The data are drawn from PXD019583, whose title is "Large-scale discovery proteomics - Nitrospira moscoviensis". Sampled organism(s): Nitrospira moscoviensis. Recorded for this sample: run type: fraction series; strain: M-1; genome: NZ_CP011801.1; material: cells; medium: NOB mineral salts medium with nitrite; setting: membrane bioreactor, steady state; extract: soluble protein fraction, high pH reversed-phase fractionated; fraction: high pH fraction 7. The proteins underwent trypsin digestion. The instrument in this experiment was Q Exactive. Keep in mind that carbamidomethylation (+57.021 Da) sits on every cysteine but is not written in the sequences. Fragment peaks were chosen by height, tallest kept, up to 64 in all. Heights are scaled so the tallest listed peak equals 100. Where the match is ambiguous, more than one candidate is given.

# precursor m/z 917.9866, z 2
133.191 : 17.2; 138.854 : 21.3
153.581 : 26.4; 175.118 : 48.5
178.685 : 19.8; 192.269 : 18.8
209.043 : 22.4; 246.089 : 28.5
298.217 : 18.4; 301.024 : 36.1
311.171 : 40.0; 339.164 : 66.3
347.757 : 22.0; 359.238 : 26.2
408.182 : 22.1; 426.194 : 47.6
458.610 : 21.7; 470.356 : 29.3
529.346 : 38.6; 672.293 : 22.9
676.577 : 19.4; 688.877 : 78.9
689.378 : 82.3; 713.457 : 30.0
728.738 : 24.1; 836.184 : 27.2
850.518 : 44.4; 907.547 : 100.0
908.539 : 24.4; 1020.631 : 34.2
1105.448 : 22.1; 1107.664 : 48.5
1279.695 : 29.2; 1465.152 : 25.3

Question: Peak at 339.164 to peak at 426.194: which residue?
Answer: Delta = 87.030; match: serine (S) (residue mass 87.032).

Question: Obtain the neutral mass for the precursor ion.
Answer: Subtract 1.00728 from the m/z and multiply the result by 2: 1833.959 Da.

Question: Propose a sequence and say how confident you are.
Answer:
* (pyro)-QNLSSSQSLGHALGLALR, 0.99

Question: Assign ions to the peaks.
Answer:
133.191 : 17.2 [n/a]; 138.854 : 21.3 [n/a]
153.581 : 26.4 [n/a]; 175.118 : 48.5 [y1]
178.685 : 19.8 [n/a]; 192.269 : 18.8 [n/a]
209.043 : 22.4 [n/a]; 246.089 : 28.5 [n/a]
298.217 : 18.4 [n/a]; 301.024 : 36.1 [n/a]
311.171 : 40.0 [a3]; 339.164 : 66.3 [b3]
347.757 : 22.0 [n/a]; 359.238 : 26.2 [y3]
408.182 : 22.1 [b4-H2O]; 426.194 : 47.6 [b4]
458.610 : 21.7 [n/a]; 470.356 : 29.3 [n/a]
529.346 : 38.6 [y5]; 672.293 : 22.9 [n/a]
676.577 : 19.4 [n/a]; 688.877 : 78.9 [n/a]
689.378 : 82.3 [n/a]; 713.457 : 30.0 [y7]
728.738 : 24.1 [n/a]; 836.184 : 27.2 [n/a]
850.518 : 44.4 [y8]; 907.547 : 100.0 [y9]
908.539 : 24.4 [n/a]; 1020.631 : 34.2 [y10]
1105.448 : 22.1 [n/a]; 1107.664 : 48.5 [y11]
1279.695 : 29.2 [n/a]; 1465.152 : 25.3 [n/a]

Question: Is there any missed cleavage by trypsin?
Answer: None.